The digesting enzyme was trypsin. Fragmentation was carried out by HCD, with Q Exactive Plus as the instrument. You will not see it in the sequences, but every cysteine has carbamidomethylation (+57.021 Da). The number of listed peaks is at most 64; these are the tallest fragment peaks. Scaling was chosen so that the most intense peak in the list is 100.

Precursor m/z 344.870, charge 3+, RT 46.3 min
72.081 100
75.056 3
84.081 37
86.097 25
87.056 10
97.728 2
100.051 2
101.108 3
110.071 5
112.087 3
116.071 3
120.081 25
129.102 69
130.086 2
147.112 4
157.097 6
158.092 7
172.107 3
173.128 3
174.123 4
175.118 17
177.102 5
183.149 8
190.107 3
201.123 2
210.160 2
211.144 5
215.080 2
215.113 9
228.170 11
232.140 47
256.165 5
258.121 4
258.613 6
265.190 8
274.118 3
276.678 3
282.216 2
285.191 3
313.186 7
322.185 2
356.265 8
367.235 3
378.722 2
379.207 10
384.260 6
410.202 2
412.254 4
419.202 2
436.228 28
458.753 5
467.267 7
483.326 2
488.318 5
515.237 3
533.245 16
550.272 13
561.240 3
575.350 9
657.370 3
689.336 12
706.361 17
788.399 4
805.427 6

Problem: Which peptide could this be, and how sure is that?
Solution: VKVGVNGFGR
Confidence: 99%

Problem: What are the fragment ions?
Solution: {"72.081": "imm. V", "84.081": "imm. K-17", "87.056": "imm. N", "101.108": "imm. K", "112.087": "imm. R-17", "120.081": "imm. F", "129.102": "internal VG-28", "157.097": "internal VG", "158.092": "y1-17", "175.118": "y1", "190.107": "y3(2+)", "210.160": "b2-18", "211.144": "b2-17", "215.113": "y2-17", "228.170": "b2", "232.140": "y2", "256.165": "internal VGV", "285.191": "internal KVG", "356.265": "a4", "367.235": "b4-17", "379.207": "y3", "384.260": "b4", "419.202": "y4-17", "436.228": "y4", "458.753": "y9-17(2+)", "467.267": "y9(2+)", "483.326": "b5", "533.245": "y5-17", "550.272": "y5", "689.336": "y7-17", "706.361": "y7", "788.399": "y8-17", "805.427": "y8"}

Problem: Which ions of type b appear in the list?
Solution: b2, b4 and b5.

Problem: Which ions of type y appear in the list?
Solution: y1, y2, y3, y4, y5, y7, y8 and y9.

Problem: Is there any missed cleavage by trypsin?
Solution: Total missed: 1 (after K2).